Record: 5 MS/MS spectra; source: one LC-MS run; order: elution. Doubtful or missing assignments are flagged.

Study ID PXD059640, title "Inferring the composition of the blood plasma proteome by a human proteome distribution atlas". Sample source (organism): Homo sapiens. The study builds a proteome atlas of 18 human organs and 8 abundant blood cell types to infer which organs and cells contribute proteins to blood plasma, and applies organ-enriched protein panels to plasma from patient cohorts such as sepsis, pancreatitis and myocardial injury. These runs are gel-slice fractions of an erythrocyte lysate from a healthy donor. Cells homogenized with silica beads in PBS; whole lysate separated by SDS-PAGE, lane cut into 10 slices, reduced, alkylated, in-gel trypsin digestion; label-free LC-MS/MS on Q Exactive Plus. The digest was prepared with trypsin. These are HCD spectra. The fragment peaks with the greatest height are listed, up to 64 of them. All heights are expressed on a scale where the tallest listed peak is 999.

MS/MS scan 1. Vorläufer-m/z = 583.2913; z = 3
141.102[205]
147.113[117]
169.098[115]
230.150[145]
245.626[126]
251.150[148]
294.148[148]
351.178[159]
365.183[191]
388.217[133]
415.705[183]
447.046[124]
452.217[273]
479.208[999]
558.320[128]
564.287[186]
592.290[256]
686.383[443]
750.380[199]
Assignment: C[Pyro-carbamidomethyl]VVHIHTPAGAAVSAM[Oxidation]K (likely)
Explained peaks:
- 141.102: internal PA-CO
- 147.113: y1+
- 169.098: internal PA
- 230.150: y2-CH4SO+
- 251.150: internal HI
- 294.148: y2+
- 365.183: y3+
- 388.217: y4-CH4SO+
- 415.705: b7++
- 452.217: y4+
- 479.208: b4+
- 558.320: y6-CH4SO+
- 592.290: b5+
- 686.383: y8-CH4SO+
- 750.380: y8+

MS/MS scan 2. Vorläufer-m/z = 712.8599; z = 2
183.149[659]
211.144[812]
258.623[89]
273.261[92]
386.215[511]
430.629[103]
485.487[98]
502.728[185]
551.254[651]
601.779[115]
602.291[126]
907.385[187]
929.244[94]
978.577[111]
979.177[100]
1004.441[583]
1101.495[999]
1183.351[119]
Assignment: IPLPPSW[Dioxidation]TDNPR (very likely)
Elemental formula: C64H97N17O20 | Bond coverage: 6 of 11
Explained peaks:
- 183.149: a2+
- 211.144: b2+
- 386.215: y3+
- 502.728: y8++
- 551.254: y9++
- 602.291: y5+
- 907.385: y7+
- 1004.441: y8+
- 1101.495: y9+

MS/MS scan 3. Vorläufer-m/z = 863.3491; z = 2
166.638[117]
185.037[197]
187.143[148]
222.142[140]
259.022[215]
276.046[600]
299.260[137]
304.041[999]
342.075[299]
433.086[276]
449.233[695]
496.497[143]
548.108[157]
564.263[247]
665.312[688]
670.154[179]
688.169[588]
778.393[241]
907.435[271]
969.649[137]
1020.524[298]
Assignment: C[Pyro-carbamidomethyl]C[Carbamidomethyl]EDGTLELTDSNTK (very likely)
Bond coverage: 9 of 14
Explained peaks:
- 276.046: a2+
- 304.041: b2+
- 433.086: b3+
- 449.233: y4+
- 548.108: b4+
- 564.263: y5+
- 665.312: y6+
- 688.169: b6-H2O+
- 778.393: y7+
- 907.435: y8+
- 1020.524: y9+

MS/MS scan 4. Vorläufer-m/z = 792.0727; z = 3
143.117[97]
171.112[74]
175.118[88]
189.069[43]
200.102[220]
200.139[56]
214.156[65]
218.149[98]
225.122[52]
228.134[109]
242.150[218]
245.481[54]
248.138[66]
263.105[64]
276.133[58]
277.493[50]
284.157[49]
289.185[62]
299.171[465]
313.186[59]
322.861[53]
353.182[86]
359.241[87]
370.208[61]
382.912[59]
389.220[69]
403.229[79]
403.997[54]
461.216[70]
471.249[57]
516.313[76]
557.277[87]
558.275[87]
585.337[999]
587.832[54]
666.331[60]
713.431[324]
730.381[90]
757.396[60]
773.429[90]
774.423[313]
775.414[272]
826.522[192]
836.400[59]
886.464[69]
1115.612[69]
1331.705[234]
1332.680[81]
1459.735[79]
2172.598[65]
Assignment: VAQLQVEM[Oxidation]GASEW[Dioxidation]ALKPELAR (very likely)
Elemental formula: C103H168N28O34S | Bond coverage: 10 of 20
Explained peaks:
- 143.117: a2+
- 171.112: b2+
- 175.118: y1+
- 200.102: internal AQ
- 200.139: internal QV-CO
- 214.156: internal QL-CO
- 228.134: internal QV
- 242.150: internal QL
- 299.171: b3+
- 313.186: internal AQL
- 359.241: y3+
- 370.208: internal QLQ
- 471.249: y4-NH3+
- 585.337: y5+
- 713.431: y6+
- 730.381: y13++
- 826.522: y7+
- 1115.612: y9+
- 1331.705: y11+
- 1459.735: y13+

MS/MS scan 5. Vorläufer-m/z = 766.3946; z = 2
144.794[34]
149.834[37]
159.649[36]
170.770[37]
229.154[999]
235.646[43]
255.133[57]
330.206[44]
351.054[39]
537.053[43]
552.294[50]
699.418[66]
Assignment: TGASIDAVTESGLTPL (toss-up)
Explained peaks:
- 229.154: y2+
- 330.206: y3+